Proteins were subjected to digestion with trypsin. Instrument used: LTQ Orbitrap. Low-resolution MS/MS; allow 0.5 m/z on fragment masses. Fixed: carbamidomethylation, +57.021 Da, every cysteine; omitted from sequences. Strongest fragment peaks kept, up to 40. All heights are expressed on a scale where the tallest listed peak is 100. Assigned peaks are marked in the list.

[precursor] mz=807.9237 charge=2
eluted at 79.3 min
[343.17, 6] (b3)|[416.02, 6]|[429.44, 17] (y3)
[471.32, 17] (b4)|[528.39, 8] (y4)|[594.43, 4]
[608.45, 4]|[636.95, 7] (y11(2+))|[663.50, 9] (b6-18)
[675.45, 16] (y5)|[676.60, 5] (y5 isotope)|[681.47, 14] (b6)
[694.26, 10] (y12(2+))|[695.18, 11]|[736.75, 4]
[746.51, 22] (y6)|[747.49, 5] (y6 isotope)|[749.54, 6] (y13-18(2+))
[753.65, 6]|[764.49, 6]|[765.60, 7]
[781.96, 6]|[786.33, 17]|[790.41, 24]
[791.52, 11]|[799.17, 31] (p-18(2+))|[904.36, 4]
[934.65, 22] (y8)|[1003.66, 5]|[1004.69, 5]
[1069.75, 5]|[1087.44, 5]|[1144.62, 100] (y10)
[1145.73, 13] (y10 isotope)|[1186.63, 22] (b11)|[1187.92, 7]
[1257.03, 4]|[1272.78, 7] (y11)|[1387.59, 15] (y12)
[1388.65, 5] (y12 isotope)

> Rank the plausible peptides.
1) VQDQPLGMAFVTFR(+6) 99%

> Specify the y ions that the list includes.
y3, y4, y5, y6, y8, y10, y11 and y12.